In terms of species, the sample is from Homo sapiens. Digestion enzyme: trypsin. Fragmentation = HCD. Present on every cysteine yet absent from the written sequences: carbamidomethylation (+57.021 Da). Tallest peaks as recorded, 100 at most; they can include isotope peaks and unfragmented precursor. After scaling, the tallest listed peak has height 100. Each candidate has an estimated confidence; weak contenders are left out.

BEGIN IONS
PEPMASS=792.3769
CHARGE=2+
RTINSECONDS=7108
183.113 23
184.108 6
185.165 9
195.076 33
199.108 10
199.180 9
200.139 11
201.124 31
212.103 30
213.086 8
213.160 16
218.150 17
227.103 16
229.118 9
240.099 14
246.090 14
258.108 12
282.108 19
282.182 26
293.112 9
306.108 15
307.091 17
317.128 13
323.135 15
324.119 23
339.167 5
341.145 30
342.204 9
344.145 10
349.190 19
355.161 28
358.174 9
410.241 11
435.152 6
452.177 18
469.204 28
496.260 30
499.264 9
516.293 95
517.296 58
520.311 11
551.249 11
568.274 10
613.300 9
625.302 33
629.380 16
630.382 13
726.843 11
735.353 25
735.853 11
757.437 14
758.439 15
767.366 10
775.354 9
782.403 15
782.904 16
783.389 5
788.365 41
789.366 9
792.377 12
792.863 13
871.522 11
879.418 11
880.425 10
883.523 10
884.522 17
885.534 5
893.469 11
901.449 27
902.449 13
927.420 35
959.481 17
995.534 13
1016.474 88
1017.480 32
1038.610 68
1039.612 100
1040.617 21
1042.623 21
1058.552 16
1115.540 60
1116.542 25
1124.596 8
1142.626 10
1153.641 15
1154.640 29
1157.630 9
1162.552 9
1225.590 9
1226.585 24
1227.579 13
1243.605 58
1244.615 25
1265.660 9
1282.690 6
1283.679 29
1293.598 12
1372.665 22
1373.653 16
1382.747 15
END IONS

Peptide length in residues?
A total of 13 residues.

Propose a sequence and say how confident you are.
NPEQVDLYQ(+0.98)FMAK
Probability correct: 99%

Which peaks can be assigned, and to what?
1016.474 y8
1115.540 y9
1243.605 y10
788.365 y6
195.076 b2-NH3
625.302 y5
1017.480 y8 isotope
201.124 y2-NH3
212.103 b2
341.145 b3
496.260 y4
355.161 internal PEQ
469.204 b4
901.449 y7
1116.542 y9 isotope
1244.615 y10 isotope
735.353 y12++
1226.585 y10-NH3
324.119 b3-NH3
349.190 y3
452.177 b4-NH3
218.150 y2
227.103 internal PE
323.135 b3-H2O
240.099 internal EQ-H2O
1227.579 y10-NH3 isotope
902.449 y7 isotope
792.377 prec++
258.108 internal EQ
200.139 y2-H2O
735.853 y12++ isotope
726.843 y12-NH3++
551.249 b5-NH3
568.274 b5
199.108 internal PE-CO
229.118 internal DL
789.366 y6 isotope
613.300 y10-H2O++
293.112 internal YQ(+0.98)
1225.590 y10-H2O
184.108 a2

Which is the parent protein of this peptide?
Methionine--tRNA ligase, cytoplasmic (MARS1, P56192), residues 542 to 554.

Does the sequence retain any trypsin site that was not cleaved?
Zero missed sites.

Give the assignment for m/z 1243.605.
At m/z 1243.605 the ion is y10, which denotes the last 10 residues (QVDLYQFMAK), charge 1+.

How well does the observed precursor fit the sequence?
That is an error of +3.5 ppm, since the calculated m/z is 792.3741.